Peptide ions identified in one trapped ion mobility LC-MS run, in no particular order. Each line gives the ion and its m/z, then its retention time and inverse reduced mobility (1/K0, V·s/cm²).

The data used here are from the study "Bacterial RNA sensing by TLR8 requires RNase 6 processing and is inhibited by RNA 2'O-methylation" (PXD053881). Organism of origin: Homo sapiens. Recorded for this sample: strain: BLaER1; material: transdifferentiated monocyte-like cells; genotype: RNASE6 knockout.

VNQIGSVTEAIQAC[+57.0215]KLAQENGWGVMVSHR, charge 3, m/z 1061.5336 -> 1/K0 1.175, RT 74.6 min
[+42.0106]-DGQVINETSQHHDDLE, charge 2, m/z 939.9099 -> 1/K0 1.128, RT 30.0 min
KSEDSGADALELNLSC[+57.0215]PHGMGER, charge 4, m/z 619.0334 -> 1/K0 0.863, RT 49.5 min
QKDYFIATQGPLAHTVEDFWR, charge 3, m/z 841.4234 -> 1/K0 0.954, RT 81.2 min
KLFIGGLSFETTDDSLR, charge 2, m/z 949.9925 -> 1/K0 1.156, RT 74.3 min
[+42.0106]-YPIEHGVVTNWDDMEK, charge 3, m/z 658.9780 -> 1/K0 0.850, RT 66.4 min
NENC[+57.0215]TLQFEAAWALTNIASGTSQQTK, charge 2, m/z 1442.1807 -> 1/K0 1.409, RT 87.8 min
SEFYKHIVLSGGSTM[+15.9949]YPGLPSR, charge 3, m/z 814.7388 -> 1/K0 0.932, RT 68.4 min
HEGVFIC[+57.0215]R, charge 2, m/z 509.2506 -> 1/K0 0.835, RT 15.4 min
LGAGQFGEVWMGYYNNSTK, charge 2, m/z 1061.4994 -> 1/K0 1.164, RT 78.1 min
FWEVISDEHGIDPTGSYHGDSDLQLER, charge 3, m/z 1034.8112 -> 1/K0 1.056, RT 72.4 min
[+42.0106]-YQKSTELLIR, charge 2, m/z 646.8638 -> 1/K0 0.959, RT 49.1 min
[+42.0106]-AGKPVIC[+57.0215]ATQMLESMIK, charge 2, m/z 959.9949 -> 1/K0 1.197, RT 86.0 min
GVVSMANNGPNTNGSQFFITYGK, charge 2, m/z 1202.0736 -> 1/K0 1.240, RT 71.2 min
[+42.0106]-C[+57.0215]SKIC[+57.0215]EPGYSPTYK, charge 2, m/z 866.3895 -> 1/K0 1.065, RT 37.7 min
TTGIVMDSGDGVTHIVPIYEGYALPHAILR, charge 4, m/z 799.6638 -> 1/K0 1.035, RT 80.6 min
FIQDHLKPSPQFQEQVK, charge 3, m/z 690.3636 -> 1/K0 0.881, RT 39.2 min
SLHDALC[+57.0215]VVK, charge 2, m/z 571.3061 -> 1/K0 0.894, RT 31.0 min
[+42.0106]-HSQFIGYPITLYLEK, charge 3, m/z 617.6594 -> 1/K0 0.903, RT 85.4 min
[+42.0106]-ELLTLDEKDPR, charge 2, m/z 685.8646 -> 1/K0 1.011, RT 51.9 min
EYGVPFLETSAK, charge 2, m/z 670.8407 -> 1/K0 0.935, RT 67.2 min
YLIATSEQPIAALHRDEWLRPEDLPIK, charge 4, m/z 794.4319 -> 1/K0 0.991, RT 77.9 min
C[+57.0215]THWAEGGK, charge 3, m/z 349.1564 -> 1/K0 0.705, RT 5.8 min
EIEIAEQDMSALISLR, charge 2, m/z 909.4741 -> 1/K0 1.124, RT 85.9 min
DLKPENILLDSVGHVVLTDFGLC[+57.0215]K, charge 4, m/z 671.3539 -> 1/K0 0.829, RT 93.5 min
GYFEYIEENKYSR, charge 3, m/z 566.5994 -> 1/K0 0.868, RT 51.6 min
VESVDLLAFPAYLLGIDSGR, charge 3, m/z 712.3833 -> 1/K0 0.976, RT 95.2 min
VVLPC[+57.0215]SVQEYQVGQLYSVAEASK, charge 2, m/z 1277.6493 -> 1/K0 1.304, RT 79.3 min
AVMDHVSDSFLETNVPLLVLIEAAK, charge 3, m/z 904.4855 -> 1/K0 1.018, RT 94.5 min
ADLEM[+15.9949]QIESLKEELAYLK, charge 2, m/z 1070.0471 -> 1/K0 1.307, RT 88.5 min
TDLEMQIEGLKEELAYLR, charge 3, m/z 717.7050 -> 1/K0 0.930, RT 88.1 min
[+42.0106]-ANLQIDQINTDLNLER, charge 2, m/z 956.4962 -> 1/K0 1.131, RT 76.9 min
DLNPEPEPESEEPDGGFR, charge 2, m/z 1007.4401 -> 1/K0 1.088, RT 47.7 min
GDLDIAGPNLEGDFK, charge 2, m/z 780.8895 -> 1/K0 1.012, RT 69.5 min
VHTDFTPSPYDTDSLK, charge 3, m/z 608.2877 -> 1/K0 0.835, RT 43.6 min
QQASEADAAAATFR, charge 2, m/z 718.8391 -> 1/K0 0.960, RT 27.9 min
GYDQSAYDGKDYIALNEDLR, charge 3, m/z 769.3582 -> 1/K0 0.893, RT 60.4 min
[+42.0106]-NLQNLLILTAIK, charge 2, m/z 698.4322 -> 1/K0 0.980, RT 93.7 min
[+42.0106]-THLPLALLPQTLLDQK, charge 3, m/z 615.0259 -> 1/K0 0.907, RT 89.1 min
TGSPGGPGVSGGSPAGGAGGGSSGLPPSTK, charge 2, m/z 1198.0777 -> 1/K0 1.229, RT 29.6 min
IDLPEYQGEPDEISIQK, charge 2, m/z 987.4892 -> 1/K0 1.150, RT 67.8 min
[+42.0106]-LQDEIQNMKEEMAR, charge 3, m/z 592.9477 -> 1/K0 0.869, RT 59.1 min
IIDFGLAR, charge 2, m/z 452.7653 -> 1/K0 0.816, RT 61.4 min
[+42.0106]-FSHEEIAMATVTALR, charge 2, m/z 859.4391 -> 1/K0 1.086, RT 75.0 min
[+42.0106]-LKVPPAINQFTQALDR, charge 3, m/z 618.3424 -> 1/K0 0.810, RT 82.4 min
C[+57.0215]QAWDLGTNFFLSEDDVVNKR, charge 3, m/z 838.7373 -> 1/K0 0.984, RT 82.9 min
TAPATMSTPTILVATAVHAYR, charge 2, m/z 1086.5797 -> 1/K0 1.363, RT 75.6 min
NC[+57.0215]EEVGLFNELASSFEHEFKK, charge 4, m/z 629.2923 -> 1/K0 0.832, RT 87.7 min
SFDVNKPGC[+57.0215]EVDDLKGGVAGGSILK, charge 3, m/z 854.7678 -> 1/K0 0.958, RT 61.5 min
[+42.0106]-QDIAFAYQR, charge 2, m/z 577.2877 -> 1/K0 0.895, RT 46.8 min
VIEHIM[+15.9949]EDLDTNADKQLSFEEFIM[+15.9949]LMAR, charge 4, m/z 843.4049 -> 1/K0 0.908, RT 88.3 min
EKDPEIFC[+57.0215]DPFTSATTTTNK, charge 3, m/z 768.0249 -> 1/K0 0.913, RT 65.0 min
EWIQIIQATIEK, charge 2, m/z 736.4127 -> 1/K0 1.017, RT 85.5 min
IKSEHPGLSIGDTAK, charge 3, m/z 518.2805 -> 1/K0 0.789, RT 15.6 min
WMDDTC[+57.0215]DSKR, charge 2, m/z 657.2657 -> 1/K0 0.947, RT 10.2 min
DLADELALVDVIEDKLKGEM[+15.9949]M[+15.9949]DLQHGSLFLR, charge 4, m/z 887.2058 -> 1/K0 1.054, RT 93.7 min
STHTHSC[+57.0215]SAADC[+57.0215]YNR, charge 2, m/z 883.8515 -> 1/K0 1.059, RT 2.7 min
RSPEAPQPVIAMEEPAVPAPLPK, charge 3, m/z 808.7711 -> 1/K0 0.903, RT 68.0 min
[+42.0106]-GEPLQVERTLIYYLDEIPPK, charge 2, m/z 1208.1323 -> 1/K0 1.306, RT 91.1 min
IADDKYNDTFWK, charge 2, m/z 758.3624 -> 1/K0 1.012, RT 42.2 min
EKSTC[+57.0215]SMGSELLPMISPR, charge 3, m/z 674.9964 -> 1/K0 0.901, RT 75.7 min
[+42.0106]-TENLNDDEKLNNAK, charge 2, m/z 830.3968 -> 1/K0 1.071, RT 18.6 min
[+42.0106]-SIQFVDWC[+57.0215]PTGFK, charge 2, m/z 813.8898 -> 1/K0 1.039, RT 85.5 min
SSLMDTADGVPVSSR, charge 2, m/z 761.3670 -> 1/K0 0.992, RT 44.8 min
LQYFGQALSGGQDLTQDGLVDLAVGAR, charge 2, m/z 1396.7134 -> 1/K0 1.397, RT 87.5 min
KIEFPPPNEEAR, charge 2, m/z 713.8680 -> 1/K0 0.971, RT 28.7 min
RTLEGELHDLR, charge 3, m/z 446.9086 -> 1/K0 0.785, RT 27.6 min
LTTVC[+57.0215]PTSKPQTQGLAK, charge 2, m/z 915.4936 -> 1/K0 1.142, RT 22.9 min